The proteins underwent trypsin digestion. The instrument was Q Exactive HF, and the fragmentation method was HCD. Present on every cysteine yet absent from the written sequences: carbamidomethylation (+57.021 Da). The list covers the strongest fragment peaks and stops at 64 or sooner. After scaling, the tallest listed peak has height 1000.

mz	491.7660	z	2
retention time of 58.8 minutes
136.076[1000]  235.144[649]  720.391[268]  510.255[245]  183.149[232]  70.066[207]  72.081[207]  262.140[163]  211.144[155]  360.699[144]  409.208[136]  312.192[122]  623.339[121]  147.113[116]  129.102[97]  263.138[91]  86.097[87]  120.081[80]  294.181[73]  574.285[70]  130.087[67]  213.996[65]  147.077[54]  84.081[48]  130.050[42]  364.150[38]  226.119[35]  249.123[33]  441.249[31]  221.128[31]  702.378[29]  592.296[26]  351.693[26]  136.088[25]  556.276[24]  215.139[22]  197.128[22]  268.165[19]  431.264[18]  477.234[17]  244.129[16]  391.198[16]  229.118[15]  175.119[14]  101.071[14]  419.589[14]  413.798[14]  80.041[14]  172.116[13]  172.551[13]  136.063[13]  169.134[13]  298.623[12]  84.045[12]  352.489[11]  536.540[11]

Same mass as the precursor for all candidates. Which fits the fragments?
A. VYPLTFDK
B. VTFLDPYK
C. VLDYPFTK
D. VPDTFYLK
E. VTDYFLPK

Result: A, VYPLTFDK.

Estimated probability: 0.99
Peaks accounted for: 70.07 is immonium P, 72.08 is immonium V, 84.08 is immonium K-NH3, 86.10 is immonium L/I, 120.08 is immonium F, 129.10 is y1-H2O, 130.09 is y1-NH3, 136.08 is immonium Y, 147.11 is y1, 183.15 is int. PL-CO, 197.13 is int. LT-H2O, 211.14 is int. PL, 215.14 is int. LT, 221.13 is int. TF-CO, 235.14 is a2, 244.13 is y2-H2O, 249.12 is int. TF, 262.14 is y2, 263.14 is b2, 294.18 is int. PLT-H2O, 312.19 is int. PLT, 351.69 is y6-H2O++, 360.70 is y6++, 364.15 is int. TFD, 391.20 is y3-H2O, 409.21 is y3, 477.23 is int. LTFD, 510.26 is y4, 574.29 is int. PLTFD, 623.34 is y5, 702.38 is y6-H2O, 720.39 is y6